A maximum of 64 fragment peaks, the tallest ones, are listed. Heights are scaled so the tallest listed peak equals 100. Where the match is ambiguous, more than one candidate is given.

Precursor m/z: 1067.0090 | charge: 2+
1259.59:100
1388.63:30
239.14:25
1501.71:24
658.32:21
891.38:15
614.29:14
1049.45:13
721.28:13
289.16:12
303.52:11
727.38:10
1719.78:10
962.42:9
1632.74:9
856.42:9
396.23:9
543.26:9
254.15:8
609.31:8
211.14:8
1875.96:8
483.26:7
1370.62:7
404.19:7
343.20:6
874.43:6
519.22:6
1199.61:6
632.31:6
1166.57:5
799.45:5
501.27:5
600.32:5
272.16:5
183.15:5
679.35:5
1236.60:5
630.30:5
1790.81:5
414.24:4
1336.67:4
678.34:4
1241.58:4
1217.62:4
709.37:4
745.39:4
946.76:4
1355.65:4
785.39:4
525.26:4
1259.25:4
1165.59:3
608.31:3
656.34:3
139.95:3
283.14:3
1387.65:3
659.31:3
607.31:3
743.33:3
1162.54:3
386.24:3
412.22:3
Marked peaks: y(2) +NR (289.16), y(3) +D (404.19), y(4) +D (519.22), y(6) +SD (721.28), y(8) +GI (891.38), y(9) +A (962.42), y(10) +S (1049.45), y(11) +I (1162.54), y(12) +P (1259.59), y(12)²⁺ (630.30), y(13) +E (1388.63), y(14) +L (1501.71), y(15) +M (1632.74), y(16) +S (1719.78), y(17) +A (1790.81), b(3) +GTL (272.16), b(4) +A (343.20), b(5) +A (414.24), b(6) +S (501.27), b(7) +M (632.31), b(8) +L (745.39), b(9) +E (874.43), y(12)-H2O (1241.58), y(13)-H2O (1370.62), b(3)-H2O (254.15), b(5)-H2O (396.23), b(6)-H2O (483.26), b(7)-H2O (614.29), b(8)-H2O (727.38), b(9)-H2O (856.42), a(5) (386.24), internal PI-CO (183.15), internal PI (211.14)
Potential peptides:
* GTLAASMLEPISAGISDDDNR (prob. 99%)
Elemental formula: C87H145N25O35S
Calculated mass: 2132.0056 Da
Precursor mass error: -1.0 ppm
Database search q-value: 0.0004
Protein match: Sulfite reductase [NADPH] hemoprotein beta-component (cysI, A0ABT6THZ5)
Order not fixed by the main ion series: G1-L3, G14-I15, S16-D17, N20-R21

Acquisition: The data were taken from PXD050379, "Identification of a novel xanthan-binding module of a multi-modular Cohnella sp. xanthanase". Species of origin: Cohnella sp. Culture supernatants in LDS buffer, short NuPAGE run, in-gel trypsin digestion; nanoLC C18 110 min gradient on Q Exactive HF-X, positive DDA HCD; MaxQuant LFQ. Sample details: strain: 56 VKM B-36720; genome: JAZDQE000000000; material: culture supernatant (secretome); extract: in-gel tryptic digest. The protease used was trypsin. Fragmentation used: HCD.